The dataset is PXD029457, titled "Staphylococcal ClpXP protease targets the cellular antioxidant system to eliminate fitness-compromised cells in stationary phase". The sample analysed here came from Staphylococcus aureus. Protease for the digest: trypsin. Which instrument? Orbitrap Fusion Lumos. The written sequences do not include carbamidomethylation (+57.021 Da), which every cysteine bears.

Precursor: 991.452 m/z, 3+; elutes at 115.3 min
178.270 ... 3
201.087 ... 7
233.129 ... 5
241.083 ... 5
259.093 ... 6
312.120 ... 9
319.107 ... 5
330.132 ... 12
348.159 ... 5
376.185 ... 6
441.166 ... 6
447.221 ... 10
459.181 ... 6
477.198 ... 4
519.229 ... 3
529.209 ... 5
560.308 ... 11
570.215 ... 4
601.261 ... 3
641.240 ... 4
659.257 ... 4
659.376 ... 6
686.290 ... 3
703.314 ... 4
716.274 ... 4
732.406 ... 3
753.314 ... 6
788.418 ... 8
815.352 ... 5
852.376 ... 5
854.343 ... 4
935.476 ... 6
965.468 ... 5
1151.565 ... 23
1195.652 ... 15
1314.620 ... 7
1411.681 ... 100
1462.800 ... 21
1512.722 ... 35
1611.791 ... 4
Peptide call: EEAEEAGVEVGNM(ox)VTPYSEFEVLANDK
ID confidence: 99%
Modifications: oxidation on M13 | Theoretical neutral mass: 2971.3281 Da | Share of listed intensity explained: 78% | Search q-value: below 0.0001 | Neutral mass: 2971.334 Da | Order not fixed by the main ion series: E4-A6, E9-M13, S18-E19, N25-K27
Fragment ions: internal EA (201.087) | b2-H2O (241.083) | b2 (259.093) | b3-H2O (312.120) | internal GNM(ox) (319.107) | b3 (330.132) | internal M(ox)VT (348.159) | y3 (376.185) | b4-H2O (441.166) | y4 (447.221) | internal PYSE (477.198) | y5 (560.308) | b5-H2O (570.215) | b6-H2O (641.240) | b6 (659.257) | y6 (659.376) | b7 (716.274) | internal PYSEFE (753.314) | y7 (788.418) | b8 (815.352) | y8 (935.476) | y10 (1151.565) | y11 (1314.620) | y12 (1411.681) | y13 (1512.722) | y14 (1611.791)